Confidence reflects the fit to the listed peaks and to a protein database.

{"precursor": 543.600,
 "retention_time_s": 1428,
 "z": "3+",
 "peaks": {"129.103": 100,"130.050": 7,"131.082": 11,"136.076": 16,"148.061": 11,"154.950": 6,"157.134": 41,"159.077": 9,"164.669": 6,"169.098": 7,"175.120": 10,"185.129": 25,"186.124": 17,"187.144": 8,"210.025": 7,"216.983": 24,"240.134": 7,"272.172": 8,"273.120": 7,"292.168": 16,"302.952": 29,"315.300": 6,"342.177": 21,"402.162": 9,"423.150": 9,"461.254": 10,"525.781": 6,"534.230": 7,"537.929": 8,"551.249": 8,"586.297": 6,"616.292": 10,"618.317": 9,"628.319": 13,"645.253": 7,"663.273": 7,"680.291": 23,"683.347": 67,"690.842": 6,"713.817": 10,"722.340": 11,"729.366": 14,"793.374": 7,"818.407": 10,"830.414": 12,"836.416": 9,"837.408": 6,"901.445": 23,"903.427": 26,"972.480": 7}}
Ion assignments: y1 +E = 148.061 | y3 +M[+15.9949]Q = 423.150 | y4 +K = 551.249 | y5 +E = 680.291 | y6 +I = 793.374 | y11^2+ = 722.340 | b2 +GK = 186.124 | b7 = 836.416 | y1-H2O = 130.050 | y4-NH3 = 534.230 | y5-CH4SO = 616.292 | y5-NH3 = 663.273 | y11-NH3^2+ = 713.817 | b2-NH3 = 169.098 | b7-H2O = 818.407 | parent-NH3^3+ = 537.929 | imm Y = 136.076
Proposed sequence: GKYKEETIEKM[+15.9949]QE, probability 99%
Mods: oxidation on M11
Calculated mass: 1627.7763 Da
Intensity explained: 24%
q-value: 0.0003
Protein match: Large ribosomal subunit protein uL24 (RPL26, P61254)
Residues: 133-145
Taxon: Homo sapiens
Stretches of unproven order: G1-K2, Y3-T7, M11-Q12
Probable co-eluting peptide: IAATTGNGQPR (2+, m/z 543.29): y1 = 175.120 | b2 = 185.129 | y2 = 272.172 | y6 = 628.319 | y7 = 729.366 | y8 = 830.414 | y9 = 901.445 | y10 = 972.480

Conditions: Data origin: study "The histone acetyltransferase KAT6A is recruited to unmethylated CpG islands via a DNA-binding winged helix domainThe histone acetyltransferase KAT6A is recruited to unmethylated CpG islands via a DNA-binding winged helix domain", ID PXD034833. Sample: Homo sapiens. Sample details: strain: HEK293; material: cells; extract: FLAG immunoprecipitation. The peptides result from digestion with trypsin. Data were collected with HCD fragmentation on Q Exactive HF.